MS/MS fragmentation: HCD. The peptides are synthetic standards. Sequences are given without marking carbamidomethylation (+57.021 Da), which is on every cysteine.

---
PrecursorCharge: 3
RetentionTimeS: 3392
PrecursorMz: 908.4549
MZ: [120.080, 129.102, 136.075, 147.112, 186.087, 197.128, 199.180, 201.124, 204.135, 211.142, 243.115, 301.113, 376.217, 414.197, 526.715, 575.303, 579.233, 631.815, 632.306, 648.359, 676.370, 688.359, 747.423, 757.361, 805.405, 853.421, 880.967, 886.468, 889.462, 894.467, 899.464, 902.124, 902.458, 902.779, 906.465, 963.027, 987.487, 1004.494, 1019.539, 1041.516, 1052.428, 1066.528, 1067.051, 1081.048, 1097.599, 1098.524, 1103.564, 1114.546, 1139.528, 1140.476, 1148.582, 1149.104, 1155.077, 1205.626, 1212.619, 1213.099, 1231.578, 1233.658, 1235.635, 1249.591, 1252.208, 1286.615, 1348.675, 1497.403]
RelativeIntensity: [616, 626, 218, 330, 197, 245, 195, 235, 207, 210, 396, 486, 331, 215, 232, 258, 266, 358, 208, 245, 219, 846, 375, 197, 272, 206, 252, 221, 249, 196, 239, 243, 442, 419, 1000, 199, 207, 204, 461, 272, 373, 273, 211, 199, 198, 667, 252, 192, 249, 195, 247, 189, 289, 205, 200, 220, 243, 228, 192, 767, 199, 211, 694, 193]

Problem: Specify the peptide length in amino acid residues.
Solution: It has 25 residues.

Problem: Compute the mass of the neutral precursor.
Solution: 2722.343 Da, where the mass equals 3 times (m/z − 1.00728).

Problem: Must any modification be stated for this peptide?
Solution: No, nothing to report.

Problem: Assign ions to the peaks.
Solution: 147.11 = y(1)+ +K, 204.14 = y(2)+ +G, 376.22 = y(4)+ +TA, 676.37 = y(7)+ +TAQ, 805.41 = y(8)+ +E, 906.47 = y(9)+ +T, 1249.59 = y(12)+ +DDI, 1348.68 = y(13)+ +V, 648.36 = b(5)+, 747.42 = b(6)+ +V, 1019.54 = b(9)+ +SNA, 1148.58 = b(10)+ +E, 631.82 = b(11)++ +N, 688.36 = b(12)++ +L, 129.10 = y(1)-H2O+, 1231.58 = y(12)-H2O+, 1066.53 = b(19)-NH3++, 902.46 = precursor-H2O+++, 902.78 = precursor-NH3+++, 186.09 = int(NA), 120.08 = imm(F)

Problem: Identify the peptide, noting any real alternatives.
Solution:
#1 CLKFVVSNAENLVDDITETAQTAGK: 99%

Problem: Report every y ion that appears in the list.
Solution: y1, y2, y4, y7, y8, y9, y12 and y13.

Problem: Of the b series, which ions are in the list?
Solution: b5, b6, b9, b10, b11 and b12.

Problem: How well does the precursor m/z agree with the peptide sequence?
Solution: The theoretical value, m/z 908.4567, yields a relative error of -2.0 ppm.

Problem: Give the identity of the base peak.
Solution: At m/z 906.465: y(9)+, corresponding to the last 9 residues (TETAQTAGK), charge 1+.